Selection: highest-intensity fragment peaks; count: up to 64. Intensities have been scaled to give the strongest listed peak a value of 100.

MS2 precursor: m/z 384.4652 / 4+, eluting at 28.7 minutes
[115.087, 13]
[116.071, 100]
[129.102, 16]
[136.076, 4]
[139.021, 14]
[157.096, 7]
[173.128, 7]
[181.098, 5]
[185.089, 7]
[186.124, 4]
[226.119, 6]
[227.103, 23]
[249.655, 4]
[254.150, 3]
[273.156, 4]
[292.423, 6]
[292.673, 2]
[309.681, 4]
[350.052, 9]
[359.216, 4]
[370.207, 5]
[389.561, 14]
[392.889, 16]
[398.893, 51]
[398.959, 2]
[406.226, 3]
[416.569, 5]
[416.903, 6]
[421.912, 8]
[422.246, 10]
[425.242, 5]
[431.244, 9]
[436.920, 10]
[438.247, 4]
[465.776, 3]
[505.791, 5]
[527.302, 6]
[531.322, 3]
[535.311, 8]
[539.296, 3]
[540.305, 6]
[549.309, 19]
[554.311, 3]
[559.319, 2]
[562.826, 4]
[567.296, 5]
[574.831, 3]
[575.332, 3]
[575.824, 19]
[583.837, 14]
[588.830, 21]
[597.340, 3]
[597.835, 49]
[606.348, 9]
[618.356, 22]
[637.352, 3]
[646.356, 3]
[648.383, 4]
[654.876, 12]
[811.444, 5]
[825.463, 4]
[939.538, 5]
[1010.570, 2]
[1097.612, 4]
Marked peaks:
116.071,y1
136.076,imm(Y)
157.096,a2
185.089,b2
186.124,int(GK)
226.119,y2-H2O
227.103,y2-NH3
249.655,b5(2+)
273.156,int(SGK)
370.207,b4
398.893,b10(3+)
431.244,b11(3+)
465.776,b8(2+)
588.830,b10-H2O(2+)
597.835,b10(2+)
637.352,b11-H2O(2+)
646.356,b11(2+)
Rank 1: PSGKKYLRYTPQP
Assignment confidence: 99%
Other candidates: none
Formula: C71H111N19O19
Calculated mass: 1533.8304 Da
Bonds covered: 7 of 12
Protein: Peroxiredoxin-6 (PRDX6, P30041)
Position in protein: 212-224
Taxon: Homo sapiens
Neutral mass: 1533.832 Da
Stretches of unproven order: P1-S2, G3-K4, Y6-R8, Y9-T10

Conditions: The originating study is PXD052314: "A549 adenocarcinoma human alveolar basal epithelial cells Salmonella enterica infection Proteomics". The study covers Escherichia coli and Homo sapiens. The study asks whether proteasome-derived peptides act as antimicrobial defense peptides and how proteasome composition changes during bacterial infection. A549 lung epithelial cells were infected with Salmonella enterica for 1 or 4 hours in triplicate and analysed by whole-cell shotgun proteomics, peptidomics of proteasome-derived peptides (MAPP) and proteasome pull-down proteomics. Sample conditions: strain: A549; material: cells. There was no protease digestion in this experiment. MS/MS on Orbitrap Exploris 480, fragmentation by HCD.